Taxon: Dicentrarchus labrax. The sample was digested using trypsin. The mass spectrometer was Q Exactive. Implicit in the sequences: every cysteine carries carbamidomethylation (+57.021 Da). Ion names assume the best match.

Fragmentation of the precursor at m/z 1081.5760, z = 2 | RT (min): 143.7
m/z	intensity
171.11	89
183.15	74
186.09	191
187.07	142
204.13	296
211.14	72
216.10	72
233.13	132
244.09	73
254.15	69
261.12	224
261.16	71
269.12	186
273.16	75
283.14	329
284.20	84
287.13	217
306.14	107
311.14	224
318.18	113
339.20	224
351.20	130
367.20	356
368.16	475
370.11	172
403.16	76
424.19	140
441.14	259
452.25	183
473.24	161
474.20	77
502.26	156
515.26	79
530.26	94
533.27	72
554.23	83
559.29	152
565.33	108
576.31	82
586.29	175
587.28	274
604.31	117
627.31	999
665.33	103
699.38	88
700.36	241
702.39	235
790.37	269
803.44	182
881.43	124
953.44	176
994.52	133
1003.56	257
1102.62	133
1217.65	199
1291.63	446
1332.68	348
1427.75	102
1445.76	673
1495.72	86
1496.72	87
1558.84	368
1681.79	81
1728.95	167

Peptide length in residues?
Residues: 20.

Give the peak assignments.
171.11 internal GL; 186.09 b2; 204.13 y2; 216.10 internal NT; 269.12 b3-H2O; 284.20 internal GLI; 287.13 b3; 306.14 internal TFG; 318.18 internal FGL; 351.20 y3; 452.25 y4; 474.20 b5-NH3; 565.33 y5; 576.31 a6; 586.29 b6-H2O; 587.28 b6-NH3; 604.31 b6; 699.38 b7-H2O; 700.36 b7-NH3; 702.39 y6; 803.44 y7; 1003.56 y9; 1102.62 y10; 1217.65 y11; 1332.68 y12; 1427.75 y13-H2O; 1445.76 y13; 1558.84 y14; 1728.95 y16

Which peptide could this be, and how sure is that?
ANTFGLILDDVSLTHLTFGK
Confidence in the match: near certain

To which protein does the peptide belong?
Prohibitin (A0A8P4G4F4), residues 157 to 176; number of other genes with the same peptide: 1.

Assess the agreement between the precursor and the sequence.
From the calculated m/z, 1081.5782, an error of -2.1 ppm follows.